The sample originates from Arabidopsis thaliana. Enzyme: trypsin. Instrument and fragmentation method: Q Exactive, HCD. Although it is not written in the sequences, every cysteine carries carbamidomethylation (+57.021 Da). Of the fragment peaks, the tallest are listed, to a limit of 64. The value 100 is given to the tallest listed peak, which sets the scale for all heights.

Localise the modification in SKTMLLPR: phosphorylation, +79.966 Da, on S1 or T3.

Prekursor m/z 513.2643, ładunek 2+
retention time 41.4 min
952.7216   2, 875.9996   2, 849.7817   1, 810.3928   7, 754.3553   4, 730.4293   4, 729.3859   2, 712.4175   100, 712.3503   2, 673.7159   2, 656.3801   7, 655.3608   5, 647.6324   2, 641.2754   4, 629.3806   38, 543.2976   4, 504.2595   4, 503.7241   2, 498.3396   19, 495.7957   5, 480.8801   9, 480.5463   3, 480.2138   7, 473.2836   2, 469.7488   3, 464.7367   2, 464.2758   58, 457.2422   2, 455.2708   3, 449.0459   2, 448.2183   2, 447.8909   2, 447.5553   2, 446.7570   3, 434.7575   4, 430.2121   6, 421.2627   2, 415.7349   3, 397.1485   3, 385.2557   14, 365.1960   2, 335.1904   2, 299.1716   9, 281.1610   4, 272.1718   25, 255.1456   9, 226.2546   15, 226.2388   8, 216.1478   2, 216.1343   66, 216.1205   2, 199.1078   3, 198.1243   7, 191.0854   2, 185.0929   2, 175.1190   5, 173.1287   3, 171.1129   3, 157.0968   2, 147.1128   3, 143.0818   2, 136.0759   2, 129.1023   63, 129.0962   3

T3 is the site: SKT[Phospho]MLLPR. Localization to T3 is in line with b2 at 216.1343, y7^2 at 469.7488 and y6 at 810.3928; localization to S1 is not.

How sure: secure
Fragment matches: y6-H3PO4 = 712.4175, b2 = 216.1343, precursor-H3PO4^2 = 464.2758, y5 = 629.3806, y2 = 272.1718, y4 = 498.3396, y3 = 385.2557, y2-NH3 = 255.1456, b3-H3PO4 = 299.1716, y6 = 810.3928, b6-H3PO4 = 656.3801, b2-H2O = 198.1243, b4-H3PO4 = 430.2121, y1 = 175.1190, b6 = 754.3553, precursor-H2O^2 = 504.2595, b5-H3PO4 = 543.2976, b5 = 641.2754, b2-NH3 = 199.1078, b3 = 397.1485, y7^2 = 469.7488, int(MLLP) = 455.2708